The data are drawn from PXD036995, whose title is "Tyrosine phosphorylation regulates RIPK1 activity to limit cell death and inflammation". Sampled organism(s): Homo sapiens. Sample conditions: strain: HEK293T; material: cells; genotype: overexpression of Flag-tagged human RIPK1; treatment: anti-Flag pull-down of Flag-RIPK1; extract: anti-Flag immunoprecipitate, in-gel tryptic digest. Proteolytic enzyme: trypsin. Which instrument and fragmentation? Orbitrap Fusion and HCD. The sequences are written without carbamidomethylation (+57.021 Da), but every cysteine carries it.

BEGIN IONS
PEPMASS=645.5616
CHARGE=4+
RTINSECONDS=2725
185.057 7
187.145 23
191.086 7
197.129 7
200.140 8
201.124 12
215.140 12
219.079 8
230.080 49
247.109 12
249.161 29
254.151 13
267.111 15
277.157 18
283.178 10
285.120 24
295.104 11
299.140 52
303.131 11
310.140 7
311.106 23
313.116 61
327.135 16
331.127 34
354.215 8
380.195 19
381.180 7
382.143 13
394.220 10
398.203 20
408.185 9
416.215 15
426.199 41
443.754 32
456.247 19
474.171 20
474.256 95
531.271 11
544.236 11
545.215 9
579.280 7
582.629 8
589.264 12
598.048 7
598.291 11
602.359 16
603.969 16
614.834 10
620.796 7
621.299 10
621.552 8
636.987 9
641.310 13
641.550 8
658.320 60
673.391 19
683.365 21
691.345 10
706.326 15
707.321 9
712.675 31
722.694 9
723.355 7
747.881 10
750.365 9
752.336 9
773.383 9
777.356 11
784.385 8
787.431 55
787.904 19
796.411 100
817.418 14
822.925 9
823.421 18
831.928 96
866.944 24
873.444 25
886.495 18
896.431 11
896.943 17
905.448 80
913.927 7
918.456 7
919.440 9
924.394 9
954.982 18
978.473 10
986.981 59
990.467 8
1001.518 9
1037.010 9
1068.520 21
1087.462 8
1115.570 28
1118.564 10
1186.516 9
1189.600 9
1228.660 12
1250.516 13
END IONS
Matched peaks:
796.411  y14^2+
831.928  y15^2+
474.256  y4
905.448  y16^2+
313.116  b4-H2O
658.320  y17^3+
986.981  y17^2+
787.431  y7
299.140  YY-CO internal
230.080  b3
426.199  b5-H2O
331.127  b4
443.754  y8^2+
712.675  y18^3+
249.161  LY-CO internal
1115.570  y10
873.444  y16-CH4SO^2+
187.145  TL-CO internal
311.106  YM[Oxidation] internal
1068.520  y18^2+
683.365  y12^2+
474.171  YYM[Oxidation] internal
380.195  EHL internal
673.391  y6
456.247  y4-H2O
787.904  y14-NH3^2+
954.982  y17-CH4SO^2+
886.495  y8
277.157  LY internal
823.421  y15-NH3^2+
896.943  y16-NH3^2+
602.359  y5
603.969  y16^3+
327.135  YY internal
267.111  EH internal
641.310  precursor-NH3^4+
382.143  YM[Oxidation]A internal
589.264  b6-H2O
215.140  TL internal
1228.660  y11
531.271  y14^3+
896.431  y16-H2O^2+
303.131  a4
394.220  y7^2+
747.881  y13^2+
978.473  y17-NH3^2+
614.834  y11^2+
822.925  y15-H2O^2+
1001.518  y9
752.336  b7-H2O
750.365  y19^3+
219.079  M[Oxidation]A internal
200.140  AK internal
197.129  TL-H2O internal
191.086  M[Oxidation]A-CO internal
Peptide call: N[Deamidated]GGTLYYM[Oxidation]APEHLNDVNAKPTEK
Estimated confidence: 0.95
Elemental formula: C112H171N29O39S
Theoretical neutral mass: 2578.2010 Da
Precursor error: +6.3 ppm
Bonds covered: 17 of 22
Source protein: Receptor-interacting serine/threonine-protein kinase 1 (RIPK1, Q13546)
Protein positions: 186-208